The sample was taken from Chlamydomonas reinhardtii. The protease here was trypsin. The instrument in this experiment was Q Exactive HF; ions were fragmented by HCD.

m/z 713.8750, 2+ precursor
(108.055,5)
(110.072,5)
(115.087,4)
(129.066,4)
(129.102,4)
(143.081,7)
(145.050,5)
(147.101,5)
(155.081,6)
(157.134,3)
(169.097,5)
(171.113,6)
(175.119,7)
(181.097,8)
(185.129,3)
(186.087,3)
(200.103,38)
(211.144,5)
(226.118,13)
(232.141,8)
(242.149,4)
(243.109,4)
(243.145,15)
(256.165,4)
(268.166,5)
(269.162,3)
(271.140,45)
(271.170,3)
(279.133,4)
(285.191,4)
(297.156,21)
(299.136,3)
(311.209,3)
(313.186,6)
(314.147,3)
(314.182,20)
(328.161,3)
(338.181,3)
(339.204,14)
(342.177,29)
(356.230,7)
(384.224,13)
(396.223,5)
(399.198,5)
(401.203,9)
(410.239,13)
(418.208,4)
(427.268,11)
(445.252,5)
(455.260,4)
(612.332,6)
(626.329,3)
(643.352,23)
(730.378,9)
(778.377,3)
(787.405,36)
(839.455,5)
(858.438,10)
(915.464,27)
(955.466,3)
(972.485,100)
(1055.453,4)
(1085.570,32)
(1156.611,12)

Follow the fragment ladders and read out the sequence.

The precursor ion (m/z 713.8750, charge 2+) has a neutral mass of 1425.735 Da.

y ladder from the C-terminus, baseline water + proton = 19.018:
y1 175.119: +156.101 = R
y2 232.141: +57.022 = G
y? 445.252: +213.111 = a gap that could be G + R, or N + V
y? 643.352: +198.100 = a gap that could be P + T
y? 730.378: +87.026 = S
y? 787.405: +57.027 = G
y? 858.438: +71.033 = A
y? 915.464: +57.026 = G
y? 972.485: +57.021 = G
y? 1085.570: +113.085 = L/I
y? 1156.611: +71.041 = A
Delta (MH+ - last y): 270.13 = a gap that could be N + R

b ions read from the N-terminal end; the starting point is a proton (1.007):
b2 143.081: +142.074 = tentatively A + A
b3 200.103: +57.022 = G
b4 271.140: +71.037 = A
b5 342.177: +71.037 = A
b6 455.260: +113.083 = L/I

Result: [gap 142.074]GAALGGAGS[gap 198.100][gap 213.111]GR, incomplete where a mass is shown. Read L as L or I.

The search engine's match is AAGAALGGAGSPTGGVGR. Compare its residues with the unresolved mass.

AA accounts for the 142.074 gap (calc. 142.074).
PT accounts for the 198.100 gap (calc. 198.100).
GGV accounts for the 213.111 gap (calc. 213.111).
The whole peptide comes to 1425.732 Da, against 1425.735 measured.

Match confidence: very high
Peak identities:
175.119 y1
232.141 y2
445.252 y5
643.352 y7
730.378 y8
787.405 y9
858.438 y10
915.464 y11
972.485 y12
1085.570 y13
1156.611 y14
143.081 b2
200.103 b3
271.140 b4
342.177 b5
455.260 b6
314.182 y3-NH3
626.329 y7-NH3
955.466 y12-NH3
115.087 a2
243.145 a4
427.268 a6
129.066 internal AG
157.134 internal AL-CO
171.113 internal LG
185.129 internal AL
186.087 internal GGA
242.149 internal ALG
243.109 internal GGAG
256.165 internal AAL
313.186 internal GAAL